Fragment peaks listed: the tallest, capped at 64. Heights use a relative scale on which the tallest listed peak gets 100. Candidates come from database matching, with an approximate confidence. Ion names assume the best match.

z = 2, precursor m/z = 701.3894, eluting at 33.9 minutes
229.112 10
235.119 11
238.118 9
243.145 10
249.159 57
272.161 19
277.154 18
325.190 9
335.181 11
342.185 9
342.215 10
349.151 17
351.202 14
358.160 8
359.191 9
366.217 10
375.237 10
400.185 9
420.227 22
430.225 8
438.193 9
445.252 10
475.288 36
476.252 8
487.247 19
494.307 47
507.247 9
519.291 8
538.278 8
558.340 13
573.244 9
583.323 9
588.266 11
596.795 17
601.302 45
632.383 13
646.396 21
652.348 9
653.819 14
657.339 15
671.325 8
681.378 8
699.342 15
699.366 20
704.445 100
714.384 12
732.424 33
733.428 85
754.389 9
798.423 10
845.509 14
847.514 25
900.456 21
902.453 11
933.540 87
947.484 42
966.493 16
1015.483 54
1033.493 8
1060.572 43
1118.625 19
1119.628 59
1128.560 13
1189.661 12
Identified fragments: 325.190 b3-17, 342.215 b3, 420.227 y3, 519.291 y4, 632.383 y5, 699.366 b6, 947.484 y8, 1060.572 y9
Sequence: VNKLDEALVC(+57.02)LK (prob. 0.90)
PTMs: carbamidomethylation on C10 | Theoretical neutral mass: 1400.7697 Da | Matched intensity: 12%

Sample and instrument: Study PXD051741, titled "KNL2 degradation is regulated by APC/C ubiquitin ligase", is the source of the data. The sample was obtained from Arabidopsis thaliana. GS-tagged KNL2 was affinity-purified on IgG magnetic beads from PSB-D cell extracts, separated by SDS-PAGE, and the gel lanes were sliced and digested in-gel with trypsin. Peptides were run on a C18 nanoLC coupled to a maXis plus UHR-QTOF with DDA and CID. Digest: trypsin. The mass spectrometer used for acquisition was maXis.